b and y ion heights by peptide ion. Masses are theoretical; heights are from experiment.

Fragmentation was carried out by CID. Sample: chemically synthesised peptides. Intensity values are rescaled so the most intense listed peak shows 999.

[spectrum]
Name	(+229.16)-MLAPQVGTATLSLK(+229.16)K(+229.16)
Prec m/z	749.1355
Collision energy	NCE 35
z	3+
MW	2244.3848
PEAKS
361.211 (240) "b(1)"
367.270 (30) "y(2)^2+"
376.276 (140) "y(1)"
423.812 (30) "y(3)^2+"
467.328 (80) "y(4)^2+"
474.295 (400) "b(2)"
523.871 (60) "y(5)^2+"
545.332 (729) "b(3)"
574.394 (90) "y(6)^2+"
609.913 (50) "y(7)^2+"
642.385 (10) "b(4)"
660.437 (80) "y(8)^2+"
688.948 (160) "y(9)^2+"
733.534 (170) "y(2)"
738.482 (60) "y(10)^2+"
770.443 (270) "b(5)"
802.511 (50) "y(11)^2+"
846.618 (140) "y(3)"
851.037 (999) "y(12)^2+"
869.512 (160) "b(6)"
886.556 (450) "y(13)^2+"
926.533 (70) "b(7)"
933.650 (410) "y(4)"
935.565 (340) "b(14)^2+"
943.098 (170) "y(14)^2+"
1027.581 (50) "b(8)"
1046.734 (450) "y(5)"
1098.618 (40) "b(9)"
1147.781 (130) "y(6)"
1199.666 (30) "b(10)"
1218.819 (60) "y(7)"
1312.750 (10) "b(11)"
1319.866 (30) "y(8)"
1376.888 (100) "y(9)"
1399.782 (10) "b(12)"
1475.956 (30) "y(10)"
1701.068 (10) "y(12)"

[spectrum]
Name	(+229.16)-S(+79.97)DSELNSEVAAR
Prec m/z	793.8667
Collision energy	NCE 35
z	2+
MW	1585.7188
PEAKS
316.672 (30) "y(6)^2+"
317.193 (100) "y(3)"
397.169 (90) "b(1)"
416.262 (260) "y(4)"
494.757 (20) "y(9)^2+"
512.195 (430) "b(2)"
538.273 (20) "y(10)^2+"
545.304 (60) "y(5)"
595.786 (20) "y(11)^2+"
599.228 (30) "b(3)"
632.336 (190) "y(6)"
728.270 (180) "b(4)"
746.379 (569) "y(7)"
841.354 (110) "b(5)"
859.463 (370) "y(8)"
955.397 (120) "b(6)"
988.506 (140) "y(9)"
1042.429 (10) "b(7)"
1075.538 (999) "y(10)"
1171.472 (70) "b(8)"
1190.565 (250) "y(11)"
1270.540 (110) "b(9)"
1341.577 (70) "b(10)"
1412.614 (90) "b(11)"

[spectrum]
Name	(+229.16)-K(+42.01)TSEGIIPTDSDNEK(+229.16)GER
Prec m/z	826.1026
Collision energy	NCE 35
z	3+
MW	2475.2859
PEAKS
359.724 (100) "y(4)^2+"
387.713 (30) "b(5)^2+"
400.276 (160) "b(1)"
444.255 (10) "b(6)^2+"
481.267 (699) "y(6)^2+"
500.797 (10) "b(7)^2+"
501.323 (110) "b(2)"
538.780 (30) "y(7)^2+"
582.296 (999) "y(8)^2+"
588.355 (40) "b(3)"
639.810 (60) "y(9)^2+"
657.361 (20) "b(10)^2+"
690.334 (40) "y(10)^2+"
717.398 (240) "b(4)"
718.441 (120) "y(4)"
738.860 (430) "y(11)^2+"
758.391 (40) "b(12)^2+"
774.419 (360) "b(5)"
795.402 (320) "y(12)^2+"
851.944 (40) "y(13)^2+"
880.455 (210) "y(14)^2+"
887.504 (440) "b(6)"
944.976 (40) "y(15)^2+"
961.526 (70) "y(6)"
988.492 (70) "y(16)^2+"
1000.588 (410) "b(7)"
1039.016 (280) "y(17)^2+"
1058.562 (20) "b(15)^2+"
1087.073 (70) "b(16)^2+"
1151.594 (220) "b(17)^2+"
1163.585 (100) "y(8)"
1278.612 (20) "y(9)"
1313.715 (170) "b(10)"
1476.713 (290) "y(11)"
1515.774 (130) "b(12)"
1589.797 (30) "y(12)"
1629.817 (10) "b(13)"
1758.859 (20) "b(14)"
1759.902 (50) "y(14)"

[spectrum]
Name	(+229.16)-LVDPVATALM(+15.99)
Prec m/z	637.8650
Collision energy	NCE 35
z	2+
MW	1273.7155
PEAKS
279.137 (477) "y(2)"
350.174 (272) "y(3)"
442.323 (68) "b(2)"
451.222 (363) "y(4)"
522.259 (272) "y(5)"
557.350 (91) "b(3)"
718.380 (68) "y(7)"
753.471 (431) "b(5)"
824.508 (545) "b(6)"
833.407 (45) "y(8)"
925.556 (591) "b(7)"
996.593 (999) "b(8)"
1109.677 (863) "b(9)"

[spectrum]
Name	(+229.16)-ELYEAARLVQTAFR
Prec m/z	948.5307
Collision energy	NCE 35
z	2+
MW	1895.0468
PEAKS
322.187 (11) "y(2)"
359.213 (107) "b(1)"
393.224 (21) "y(3)"
472.297 (140) "b(2)"
494.272 (43) "y(4)"
531.314 (21) "y(9)^2+"
566.833 (97) "y(10)^2+"
588.335 (11) "b(8)^2+"
622.331 (54) "y(5)"
635.360 (129) "b(3)"
637.869 (21) "b(9)^2+"
701.898 (64) "b(10)^2+"
712.886 (43) "y(12)^2+"
721.399 (64) "y(6)"
752.422 (75) "b(11)^2+"
764.403 (301) "b(4)"
769.428 (999) "y(13)^2+"
787.941 (183) "b(12)^2+"
834.483 (172) "y(7)"
835.440 (140) "b(5)"
861.475 (398) "b(13)^2+"
906.477 (86) "b(6)"
990.584 (11) "y(8)"
1061.621 (21) "y(9)"
1062.578 (86) "b(7)"
1132.659 (172) "y(10)"
1175.662 (21) "b(8)"
1261.701 (21) "y(11)"
1274.731 (64) "b(9)"
1402.789 (54) "b(10)"
1424.765 (21) "y(12)"
1503.837 (32) "b(11)"
1537.849 (32) "y(13)"
1574.874 (54) "b(12)"
1721.942 (258) "b(13)"

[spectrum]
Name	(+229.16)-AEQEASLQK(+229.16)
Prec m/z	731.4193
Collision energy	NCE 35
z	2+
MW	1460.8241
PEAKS
301.207 (210) "b(1)"
376.276 (490) "y(1)"
430.250 (559) "b(2)"
504.334 (450) "y(2)"
516.798 (10) "y(7)^2+"
558.308 (350) "b(3)"
581.319 (10) "y(8)^2+"
617.418 (340) "y(3)"
687.351 (999) "b(4)"
704.450 (779) "y(4)"
758.388 (410) "b(5)"
775.488 (799) "y(5)"
845.420 (370) "b(6)"
904.530 (350) "y(6)"
958.504 (300) "b(7)"
1032.589 (460) "y(7)"
1086.563 (440) "b(8)"
1161.631 (310) "y(8)"

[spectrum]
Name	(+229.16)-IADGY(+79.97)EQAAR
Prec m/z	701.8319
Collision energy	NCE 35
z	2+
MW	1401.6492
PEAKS
246.156 (40) "y(2)"
317.193 (40) "y(3)"
343.254 (210) "b(1)"
414.291 (150) "b(2)"
445.252 (130) "y(4)"
529.318 (999) "b(3)"
530.708 (210) "y(9)^2+"
574.294 (20) "y(5)"
586.340 (50) "b(4)"
817.324 (20) "y(6)"
829.369 (90) "b(5)"
874.345 (969) "y(7)"
958.412 (140) "b(6)"
989.372 (160) "y(8)"
1060.410 (300) "y(9)"
1086.471 (90) "b(7)"
1157.508 (100) "b(8)"
1228.545 (150) "b(9)"

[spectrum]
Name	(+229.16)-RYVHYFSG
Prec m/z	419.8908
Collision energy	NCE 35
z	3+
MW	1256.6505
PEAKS
163.071 (80) "y(2)"
310.140 (10) "y(3)"
386.271 (110) "b(1)"
393.235 (290) "b(4)^2+"
474.766 (539) "b(5)^2+"
548.300 (999) "b(6)^2+"
591.817 (90) "b(7)^2+"

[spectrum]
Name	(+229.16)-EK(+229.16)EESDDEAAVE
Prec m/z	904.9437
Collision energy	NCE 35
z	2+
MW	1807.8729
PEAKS
588.811 (170) "b(6)^2+"
646.325 (370) "b(7)^2+"
710.846 (140) "b(8)^2+"
716.471 (70) "b(2)"
725.841 (30) "y(11)^2+"
746.364 (370) "b(9)^2+"
781.883 (999) "b(10)^2+"
831.417 (829) "b(11)^2+"
845.513 (40) "b(3)"
974.556 (10) "b(4)"
1291.642 (30) "b(7)"